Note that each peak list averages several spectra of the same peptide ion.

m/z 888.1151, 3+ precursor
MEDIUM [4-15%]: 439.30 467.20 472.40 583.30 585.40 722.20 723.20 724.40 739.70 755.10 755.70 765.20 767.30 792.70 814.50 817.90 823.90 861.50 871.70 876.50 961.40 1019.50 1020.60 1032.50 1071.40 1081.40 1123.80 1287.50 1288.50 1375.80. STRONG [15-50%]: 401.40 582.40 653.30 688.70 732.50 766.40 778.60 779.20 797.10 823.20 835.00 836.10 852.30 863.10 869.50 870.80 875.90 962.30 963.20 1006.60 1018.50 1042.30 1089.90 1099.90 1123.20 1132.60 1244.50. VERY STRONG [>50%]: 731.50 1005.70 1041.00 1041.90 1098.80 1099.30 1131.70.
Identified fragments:
401.40: y3
467.20: b4
582.40: b5
583.30: b5 isotope
653.30: b6
688.70: y12 2+
755.10: b20 3+
766.40: y13 2+
778.60: y20 3+
792.70: b21 3+
797.10: b14 2+
814.50: y7
823.20: y14 2+
869.50: b8-H2O
962.30: y16 2+
1005.70: y17 2+
1018.50: b9
1019.50: b9 isotope
1041.00: y18 2+
1098.80: y19 2+
1131.70: b10 or b20 2+
1375.80: y12
Hits:
- Q(-17.03)AFHDASFMLRPAHQQQVADILR	99%
Modified residues: cyclisation to pyroglutamate on Q1
Theoretical neutral mass: 2661.3234 Da
Intensity explained: 45%
Cleavages seen: 12 of 22
From protein: Fumarate hydratase class I, aerobic (fumA, P0AC33)
Protein's organism: Escherichia coli

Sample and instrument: Derived from Escherichia coli. How were the ions fragmented? By CID. Fragment masses are of low resolution, good to about 0.5 m/z.